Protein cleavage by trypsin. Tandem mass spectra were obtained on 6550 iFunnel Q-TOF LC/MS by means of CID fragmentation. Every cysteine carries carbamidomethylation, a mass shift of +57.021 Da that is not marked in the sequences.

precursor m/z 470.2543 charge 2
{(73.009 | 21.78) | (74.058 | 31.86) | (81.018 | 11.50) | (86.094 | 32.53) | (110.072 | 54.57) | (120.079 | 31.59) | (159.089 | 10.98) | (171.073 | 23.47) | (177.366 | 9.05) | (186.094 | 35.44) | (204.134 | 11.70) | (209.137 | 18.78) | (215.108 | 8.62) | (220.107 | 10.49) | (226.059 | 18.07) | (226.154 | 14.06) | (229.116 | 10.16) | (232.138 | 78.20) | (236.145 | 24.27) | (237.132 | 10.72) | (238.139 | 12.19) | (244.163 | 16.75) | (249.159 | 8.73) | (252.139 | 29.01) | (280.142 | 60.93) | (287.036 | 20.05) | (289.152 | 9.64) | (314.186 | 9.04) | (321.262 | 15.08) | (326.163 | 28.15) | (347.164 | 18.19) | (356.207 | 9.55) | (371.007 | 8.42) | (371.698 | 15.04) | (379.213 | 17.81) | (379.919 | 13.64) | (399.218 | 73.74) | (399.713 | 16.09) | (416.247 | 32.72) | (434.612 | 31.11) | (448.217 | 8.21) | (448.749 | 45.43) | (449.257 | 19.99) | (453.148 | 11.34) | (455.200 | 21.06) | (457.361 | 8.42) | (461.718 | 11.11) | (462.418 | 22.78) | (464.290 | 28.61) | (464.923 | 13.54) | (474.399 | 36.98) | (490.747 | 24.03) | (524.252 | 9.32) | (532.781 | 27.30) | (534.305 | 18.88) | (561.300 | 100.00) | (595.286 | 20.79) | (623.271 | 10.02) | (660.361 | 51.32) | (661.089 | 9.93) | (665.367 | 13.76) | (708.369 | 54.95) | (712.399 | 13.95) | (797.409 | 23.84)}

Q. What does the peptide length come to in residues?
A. 8 residues long.

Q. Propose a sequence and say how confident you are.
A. [Carbamyl]-VHVLTDGR
Certainty: probable, 85%
Close rivals: something else (unlikely, 15%)

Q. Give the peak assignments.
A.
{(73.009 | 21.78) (n/a) | (74.058 | 31.86) (n/a) | (81.018 | 11.50) (n/a) | (86.094 | 32.53) (immonium L/I) | (110.072 | 54.57) (immonium H) | (120.079 | 31.59) (n/a) | (159.089 | 10.98) (n/a) | (171.073 | 23.47) (n/a) | (177.366 | 9.05) (n/a) | (186.094 | 35.44) (n/a) | (204.134 | 11.70) (n/a) | (209.137 | 18.78) (n/a) | (215.108 | 8.62) (n/a) | (220.107 | 10.49) (n/a) | (226.059 | 18.07) (n/a) | (226.154 | 14.06) (n/a) | (229.116 | 10.16) (n/a) | (232.138 | 78.20) (y2) | (236.145 | 24.27) (n/a) | (237.132 | 10.72) (n/a) | (238.139 | 12.19) (n/a) | (244.163 | 16.75) (n/a) | (249.159 | 8.73) (n/a) | (252.139 | 29.01) (n/a) | (280.142 | 60.93) (b2) | (287.036 | 20.05) (n/a) | (289.152 | 9.64) (n/a) | (314.186 | 9.04) (n/a) | (321.262 | 15.08) (n/a) | (326.163 | 28.15) (n/a) | (347.164 | 18.19) (y3) | (356.207 | 9.55) (n/a) | (371.007 | 8.42) (n/a) | (371.698 | 15.04) (n/a) | (379.213 | 17.81) (b3) | (379.919 | 13.64) (n/a) | (399.218 | 73.74) (y7^2) | (399.713 | 16.09) (n/a) | (416.247 | 32.72) (n/a) | (434.612 | 31.11) (n/a) | (448.217 | 8.21) (y4) | (448.749 | 45.43) (n/a) | (449.257 | 19.99) (n/a) | (453.148 | 11.34) (n/a) | (455.200 | 21.06) (n/a) | (457.361 | 8.42) (n/a) | (461.718 | 11.11) (n/a) | (462.418 | 22.78) (n/a) | (464.290 | 28.61) (n/a) | (464.923 | 13.54) (n/a) | (474.399 | 36.98) (n/a) | (490.747 | 24.03) (n/a) | (524.252 | 9.32) (n/a) | (532.781 | 27.30) (n/a) | (534.305 | 18.88) (n/a) | (561.300 | 100.00) (y5) | (595.286 | 20.79) (n/a) | (623.271 | 10.02) (n/a) | (660.361 | 51.32) (y6) | (661.089 | 9.93) (n/a) | (665.367 | 13.76) (n/a) | (708.369 | 54.95) (b6) | (712.399 | 13.95) (n/a) | (797.409 | 23.84) (n/a)}

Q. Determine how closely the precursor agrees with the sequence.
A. The theoretical value, m/z 470.2540, yields a relative error of +0.7 ppm.

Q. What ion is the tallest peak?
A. m/z 561.300, ion y5, the last 5 residues (LTDGR), charge 1+.

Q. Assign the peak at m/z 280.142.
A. The signal at m/z 280.142 corresponds to b2, namely the first 2 residues (VH), charge 1+.